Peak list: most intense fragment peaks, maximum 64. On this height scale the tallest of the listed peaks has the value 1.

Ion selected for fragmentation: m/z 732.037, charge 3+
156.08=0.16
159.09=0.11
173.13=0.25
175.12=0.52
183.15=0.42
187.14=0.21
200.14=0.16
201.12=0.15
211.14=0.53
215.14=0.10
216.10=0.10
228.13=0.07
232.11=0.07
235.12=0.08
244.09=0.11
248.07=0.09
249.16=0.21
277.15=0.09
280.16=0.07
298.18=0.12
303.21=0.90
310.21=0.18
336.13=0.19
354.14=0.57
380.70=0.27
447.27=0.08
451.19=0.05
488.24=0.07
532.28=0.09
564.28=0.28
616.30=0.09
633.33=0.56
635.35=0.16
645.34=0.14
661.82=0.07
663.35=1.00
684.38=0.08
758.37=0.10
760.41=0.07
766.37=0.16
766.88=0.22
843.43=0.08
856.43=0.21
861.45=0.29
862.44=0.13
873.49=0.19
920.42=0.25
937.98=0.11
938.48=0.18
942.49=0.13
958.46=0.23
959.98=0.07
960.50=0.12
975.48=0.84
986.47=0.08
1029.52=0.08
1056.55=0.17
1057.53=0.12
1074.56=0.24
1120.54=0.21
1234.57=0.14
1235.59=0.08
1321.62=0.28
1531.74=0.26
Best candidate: TDHPLVPISC[+57.0215]VNEVTNDKR, 99%
Modified residues: carbamidomethylation on C10; Chemical formula: C92H152N28O32S; Theoretical neutral mass: 2193.0848 Da; Explained intensity: 79%; Precursor neutral mass: 2193.089 Da
Fragment matches: y1 = 175.12 | y2 = 303.21 | y4 = 532.28 | y5 = 633.33 | y7 = 861.45 | y8 = 975.48 | y8++ = 488.24 | y9 = 1074.56 | y10 = 1234.57 | y11 = 1321.62 | y13 = 1531.74 | y13++ = 766.37 | b3 = 354.14 | b4 = 451.19 | b5 = 564.28 | b6 = 663.35 | b7 = 760.41 | b7++ = 380.70 | b8 = 873.49 | b9 = 960.50 | b10 = 1120.54 | y5-NH3 = 616.30 | y7-H2O = 843.43 | y8-NH3 = 958.46 | y9-H2O = 1056.55 | y9-NH3 = 1057.53 | b3-H2O = 336.13 | b6-H2O = 645.34 | b9-H2O = 942.49 | a6 = 635.35 | internal IS-CO = 173.13 | internal PL-CO = 183.15 | internal IS = 201.12 | internal PL = 211.14 | internal TN = 216.10 | internal HP = 235.12 | internal NE = 244.09 | internal SC[+57.0215] = 248.07 | internal PIS-H2O = 280.16 | internal PIS = 298.18 | internal PLV = 310.21 | internal HPLV = 447.27

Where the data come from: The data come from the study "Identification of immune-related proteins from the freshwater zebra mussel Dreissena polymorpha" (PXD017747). Sample origin: Dreissena polymorpha. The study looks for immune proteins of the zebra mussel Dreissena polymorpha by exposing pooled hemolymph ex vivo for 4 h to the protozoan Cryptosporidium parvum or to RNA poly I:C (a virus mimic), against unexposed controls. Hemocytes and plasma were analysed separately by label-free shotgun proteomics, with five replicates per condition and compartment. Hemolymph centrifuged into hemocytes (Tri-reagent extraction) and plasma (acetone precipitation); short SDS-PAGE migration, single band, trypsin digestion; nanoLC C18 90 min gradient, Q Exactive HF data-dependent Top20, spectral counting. enzyme=trypsin. Spectrometer: Q Exactive HF.